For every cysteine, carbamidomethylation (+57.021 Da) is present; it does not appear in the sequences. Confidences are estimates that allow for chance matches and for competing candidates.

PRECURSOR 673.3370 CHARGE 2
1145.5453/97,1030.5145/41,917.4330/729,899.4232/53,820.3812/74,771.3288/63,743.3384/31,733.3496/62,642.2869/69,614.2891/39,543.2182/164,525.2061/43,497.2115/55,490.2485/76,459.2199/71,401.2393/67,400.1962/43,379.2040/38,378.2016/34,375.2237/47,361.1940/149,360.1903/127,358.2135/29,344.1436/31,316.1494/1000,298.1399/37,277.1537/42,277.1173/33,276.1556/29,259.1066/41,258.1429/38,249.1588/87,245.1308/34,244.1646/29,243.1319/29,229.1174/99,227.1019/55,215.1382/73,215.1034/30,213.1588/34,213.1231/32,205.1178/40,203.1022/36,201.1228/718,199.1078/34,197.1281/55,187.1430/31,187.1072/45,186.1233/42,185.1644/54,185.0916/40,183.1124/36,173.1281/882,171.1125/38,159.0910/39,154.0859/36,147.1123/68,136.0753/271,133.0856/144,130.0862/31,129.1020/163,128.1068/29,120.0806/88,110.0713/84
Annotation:
147.1123 → y1 +K
276.1556 → y2 +E
375.2237 → y3 +V
490.2485 → y4 +D
733.3496 → y6 +GW
820.3812 → y7 +S
917.4330 → y8 +P
459.2199 → y8²⁺
1030.5145 → y9 +I
1145.5453 → y10 +D
201.1228 → b2 +SI
316.1494 → b3 +D
129.1020 → y1-H2O
130.0862 → y1-NH3
258.1429 → y2-H2O
899.4232 → y8-H2O
183.1124 → b2-H2O
298.1399 → b3-H2O
173.1281 → a2
185.0916 → int PS
187.1072 → int DV-CO
215.1034 → int DV
229.1174 → int ID
344.1436 → int DVE
543.2182 → int PSGWD
642.2869 → int PSGWDV
159.0910 → W immonium
Peptide: SIDIPSGWDVEK
Posterior probability: 0.99
Formula: C60H92N14O21
Monoisotopic mass: 1344.6561 Da
Precursor error: +2.5 ppm
Explained intensity: 69%
Protein: NAD(P)H-hydrate epimerase (NAXE, Q8NCW5)
Taxon: Homo sapiens
Precursor neutral mass: 1344.659 Da

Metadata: The sample under study is from Homo sapiens. Experimental condition: material: sweat. Ion dissociation was performed by HCD.